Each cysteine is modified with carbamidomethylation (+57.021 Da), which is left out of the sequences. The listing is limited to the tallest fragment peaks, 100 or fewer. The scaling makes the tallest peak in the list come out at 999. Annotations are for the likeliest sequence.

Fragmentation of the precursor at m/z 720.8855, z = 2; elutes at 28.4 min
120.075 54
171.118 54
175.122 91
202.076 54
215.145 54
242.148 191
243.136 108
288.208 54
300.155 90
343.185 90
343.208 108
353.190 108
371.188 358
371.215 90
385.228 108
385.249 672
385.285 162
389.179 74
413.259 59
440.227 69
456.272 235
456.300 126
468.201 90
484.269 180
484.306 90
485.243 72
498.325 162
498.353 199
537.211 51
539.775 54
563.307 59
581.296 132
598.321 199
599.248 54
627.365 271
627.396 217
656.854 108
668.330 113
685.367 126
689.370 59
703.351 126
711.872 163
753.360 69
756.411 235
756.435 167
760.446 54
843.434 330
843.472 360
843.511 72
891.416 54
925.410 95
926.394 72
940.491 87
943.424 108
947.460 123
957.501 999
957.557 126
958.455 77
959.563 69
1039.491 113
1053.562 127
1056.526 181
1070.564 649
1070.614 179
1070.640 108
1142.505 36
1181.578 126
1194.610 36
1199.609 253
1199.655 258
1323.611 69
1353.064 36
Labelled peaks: y1 = 175.122, y2 = 288.208, y3 = 385.249, y6 = 756.435, y7 = 843.472, y8 = 957.501, y9 = 1070.564, y10 = 1199.609, y11++ = 656.854, y12++ = 685.367, b3 = 242.148, b4 = 371.188, b5 = 484.269, b6 = 598.321, b9 = 943.424, b10 = 1056.526, y8-NH3 = 940.491, y9-NH3 = 1053.562, b6-NH3 = 581.296, b7-NH3 = 668.330, b9-H2O = 925.410, b9-NH3 = 926.394, b10-NH3 = 1039.491, parent-H2O++ = 711.872, int(GLE) = 300.155
Hits:
* AGLELNSEELPIR (near certain, 99%)
Theoretical neutral mass: 1439.7620 Da; Share of listed intensity explained: 53%; Bond coverage: 11 of 12; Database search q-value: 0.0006; Neutral mass: 1439.756 Da

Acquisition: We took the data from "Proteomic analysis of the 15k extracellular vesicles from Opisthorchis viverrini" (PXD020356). organism=Opisthorchis viverrini. Experimental condition: material: extracellular vesicles pelleting at 15,000 g (microvesicles); extract: EV cargo (luminal) proteins. Proteins were digested with trypsin. Acquired on TripleTOF 6600.